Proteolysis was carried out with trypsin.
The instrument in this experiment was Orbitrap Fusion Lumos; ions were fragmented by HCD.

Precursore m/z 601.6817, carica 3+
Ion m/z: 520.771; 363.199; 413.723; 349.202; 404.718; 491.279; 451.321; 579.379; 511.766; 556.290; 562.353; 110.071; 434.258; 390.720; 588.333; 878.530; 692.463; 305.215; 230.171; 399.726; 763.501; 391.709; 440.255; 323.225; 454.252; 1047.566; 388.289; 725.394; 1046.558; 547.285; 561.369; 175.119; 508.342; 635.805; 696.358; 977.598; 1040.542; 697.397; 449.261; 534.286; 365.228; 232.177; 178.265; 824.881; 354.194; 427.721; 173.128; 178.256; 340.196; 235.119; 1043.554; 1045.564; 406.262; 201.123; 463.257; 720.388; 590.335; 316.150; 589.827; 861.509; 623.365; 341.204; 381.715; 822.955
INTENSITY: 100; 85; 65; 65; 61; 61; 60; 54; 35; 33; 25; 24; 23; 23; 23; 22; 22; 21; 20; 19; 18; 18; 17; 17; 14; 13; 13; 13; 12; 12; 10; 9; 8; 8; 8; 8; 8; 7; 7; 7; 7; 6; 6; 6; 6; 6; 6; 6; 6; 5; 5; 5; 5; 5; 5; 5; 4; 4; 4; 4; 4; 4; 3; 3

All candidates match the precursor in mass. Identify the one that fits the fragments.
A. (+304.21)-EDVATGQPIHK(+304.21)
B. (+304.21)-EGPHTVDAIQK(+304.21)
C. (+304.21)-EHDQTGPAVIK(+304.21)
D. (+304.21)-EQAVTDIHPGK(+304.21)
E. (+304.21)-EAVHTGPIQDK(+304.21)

B fits best. Matched b and y ions per candidate: 2 for A, 16 for B, 2 for C, 3 for D and 2 for E.

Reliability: 0.99
Annotated peaks: 110.07 Imm-H, 173.13 int(TV-CO), 201.12 int(TV), 235.12 int(PH), 305.22 cleaved tag, 316.15 int(TVD), 354.19 b4-H2O++, 363.20 b4++, 404.72 b5-H2O++, 406.26 a1+, 413.72 b5++, 434.26 b1+, 451.32 y1+, 454.25 b6-H2O++, 463.26 b6++, 491.28 b2+, 511.77 b7-H2O++, 520.77 b7++, 547.29 b8-H2O++, 556.29 b8++, 561.37 y2-H2O+, 562.35 y2-NH3+, 579.38 y2+, 588.33 b3+, 692.46 y3+, 697.40 a4+, 725.39 b4+, 763.50 y4+, 861.51 y5-NH3+, 878.53 y5+, 977.60 y6+, 1040.54 b7+